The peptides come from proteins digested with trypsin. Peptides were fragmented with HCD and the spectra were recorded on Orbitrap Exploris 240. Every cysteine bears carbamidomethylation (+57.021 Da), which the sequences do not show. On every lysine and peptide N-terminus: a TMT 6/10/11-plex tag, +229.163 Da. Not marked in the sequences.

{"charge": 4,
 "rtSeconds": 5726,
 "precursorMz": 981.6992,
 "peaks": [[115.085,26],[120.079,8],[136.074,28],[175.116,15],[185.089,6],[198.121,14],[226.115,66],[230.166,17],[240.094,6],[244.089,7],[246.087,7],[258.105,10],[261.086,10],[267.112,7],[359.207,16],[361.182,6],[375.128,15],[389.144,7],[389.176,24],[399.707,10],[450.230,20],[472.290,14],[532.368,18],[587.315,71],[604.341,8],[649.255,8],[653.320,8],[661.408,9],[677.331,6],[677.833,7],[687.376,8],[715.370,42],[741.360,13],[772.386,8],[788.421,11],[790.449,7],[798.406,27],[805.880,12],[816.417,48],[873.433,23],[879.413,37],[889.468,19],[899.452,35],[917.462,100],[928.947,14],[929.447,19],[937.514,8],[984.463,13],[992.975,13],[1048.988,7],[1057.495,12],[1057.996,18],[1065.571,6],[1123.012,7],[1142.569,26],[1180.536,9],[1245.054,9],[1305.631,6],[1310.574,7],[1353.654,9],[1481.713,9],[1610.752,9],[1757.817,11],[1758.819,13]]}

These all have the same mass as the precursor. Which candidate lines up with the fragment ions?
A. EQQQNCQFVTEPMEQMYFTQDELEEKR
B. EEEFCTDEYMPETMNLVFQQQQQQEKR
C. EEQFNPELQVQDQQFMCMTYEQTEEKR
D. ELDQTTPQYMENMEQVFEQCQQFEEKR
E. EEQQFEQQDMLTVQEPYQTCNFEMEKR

D, ELDQTTPQYMENMEQVFEQCQQFEEKR.

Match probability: 99%
Matched peaks:
175.116  y_1
532.368  y_2
661.408  y_3
790.449  y_4
937.514  y_5
1065.571  y_6
1353.654  y_8
677.331  y_8 2+
1481.713  y_9
741.360  y_9 2+
1610.752  y_10
805.880  y_10 2+
1757.817  y_11
879.413  y_11 2+
928.947  y_12 2+
992.975  y_13 2+
1057.495  y_14 2+
1123.012  y_15 2+
359.207  b_1
472.290  b_2
587.315  b_3
715.370  b_4
816.417  b_5
917.462  b_6
1142.569  b_8
1305.631  b_9
984.463  y_13-NH3 2+
1048.988  y_14-NH3 2+
798.406  b_5-H2O
899.452  b_6-H2O
687.376  a_4
788.421  a_5
889.468  a_6
198.121  int. PQ-CO
226.115  int. PQ
240.094  int. EQ-H2O
244.089  int. DQ
246.087  int. NM
258.105  int. EQ
261.086  int. ME
375.128  int. MEN
389.144  int. MEQ
389.176  int. PQY
649.255  int. PQYME
120.079  imm. F
136.074  imm. Y
230.166  intact tag
677.833  y_8 2+ isotope
929.447  y_12 2+ isotope
1057.996  y_14 2+ isotope
1758.819  y_11 isotope